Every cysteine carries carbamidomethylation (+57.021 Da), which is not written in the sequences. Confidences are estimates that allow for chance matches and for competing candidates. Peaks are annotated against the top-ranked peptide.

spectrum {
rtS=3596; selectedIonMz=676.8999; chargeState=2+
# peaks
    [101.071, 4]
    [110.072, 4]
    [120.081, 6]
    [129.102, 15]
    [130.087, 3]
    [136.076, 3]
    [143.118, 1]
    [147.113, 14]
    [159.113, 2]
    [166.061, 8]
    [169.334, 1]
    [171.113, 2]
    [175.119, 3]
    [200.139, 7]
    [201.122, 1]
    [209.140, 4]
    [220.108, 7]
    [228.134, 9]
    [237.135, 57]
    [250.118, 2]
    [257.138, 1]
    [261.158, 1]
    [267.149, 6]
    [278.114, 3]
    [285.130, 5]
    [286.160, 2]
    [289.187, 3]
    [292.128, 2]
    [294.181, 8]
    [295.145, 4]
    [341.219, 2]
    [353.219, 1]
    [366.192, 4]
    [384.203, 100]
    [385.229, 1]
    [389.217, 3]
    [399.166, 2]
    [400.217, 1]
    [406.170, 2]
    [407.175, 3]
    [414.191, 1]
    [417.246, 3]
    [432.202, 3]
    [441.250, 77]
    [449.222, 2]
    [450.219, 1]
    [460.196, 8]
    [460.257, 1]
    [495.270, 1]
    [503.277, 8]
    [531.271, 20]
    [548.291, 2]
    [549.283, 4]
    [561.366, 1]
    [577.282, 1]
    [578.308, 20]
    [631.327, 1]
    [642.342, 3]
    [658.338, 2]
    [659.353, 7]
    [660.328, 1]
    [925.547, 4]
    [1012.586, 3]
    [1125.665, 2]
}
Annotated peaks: imm F 120.081; y1-H2O 129.102; y1-NH3 130.087; y1 147.113; a2 200.139; b2 228.134; y2 294.181; b3 341.219; y3 441.250; y7 925.547; y8 1012.586; y9 1125.665
Suggested sequence: INLSKIDKFFK [99%]
Elemental formula: C65H105N15O16 | Theoretical neutral mass: 1351.7864 Da | Share of listed intensity explained: 31% | Bonds covered: 6 of 10 | Organism: Homo sapiens

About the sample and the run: Sample: Homo sapiens. Conditions of this sample: material: frontal cortex; clinical group: normal. Peptides were produced with trypsin as the protease. Mass spectrometer Q Exactive HF, fragmentation HCD.